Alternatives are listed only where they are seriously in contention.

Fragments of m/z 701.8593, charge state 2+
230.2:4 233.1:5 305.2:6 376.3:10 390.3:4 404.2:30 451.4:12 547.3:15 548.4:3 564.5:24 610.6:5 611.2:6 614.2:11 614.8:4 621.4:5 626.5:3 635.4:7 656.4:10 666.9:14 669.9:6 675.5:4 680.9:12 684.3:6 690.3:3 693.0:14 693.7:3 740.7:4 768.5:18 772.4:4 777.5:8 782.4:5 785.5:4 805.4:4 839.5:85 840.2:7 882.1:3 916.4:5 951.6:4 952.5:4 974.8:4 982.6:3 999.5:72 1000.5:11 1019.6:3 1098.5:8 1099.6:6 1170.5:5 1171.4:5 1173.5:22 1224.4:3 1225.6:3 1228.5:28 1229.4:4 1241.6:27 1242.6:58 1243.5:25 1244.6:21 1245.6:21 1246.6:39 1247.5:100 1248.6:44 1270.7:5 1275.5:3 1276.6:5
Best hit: (+304.21)-VC(+57.02)GFAPYER - 0.99
Modifications: a TMTpro tag on the N-terminus and carbamidomethylation on C2
Chemical formula: C57[13C]7H96N14[15N]2O17S
Calculated mass: 1401.7036 Da
From protein: Large ribosomal subunit protein eL36 (Rpl36, P47964)
Termini: one end was not made by the enzyme
Peaks accounted for: a1 376.3, b1 404.2, y4-NH3 or b2-NH3 547.3, b2 or y4 564.5, b3 621.4, y5 635.4, p-H2O(2+) 693.0, b4 768.5, y6 782.4, y7 839.5, y8-NH3 982.6, y8 999.5, y8+i 1000.5, b8 1228.5, b8+i 1229.4

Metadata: The biological material was derived from Mus musculus. The sample: material: retina; mixed conditions: nine mouse strains at 4, 12 and 18 months, both sexes, plus pooled carrier channel. Proteolysis was carried out with trypsin. MS/MS on Orbitrap Eclipse, fragmentation by CID. Fragment tolerance: 0.5 m/z.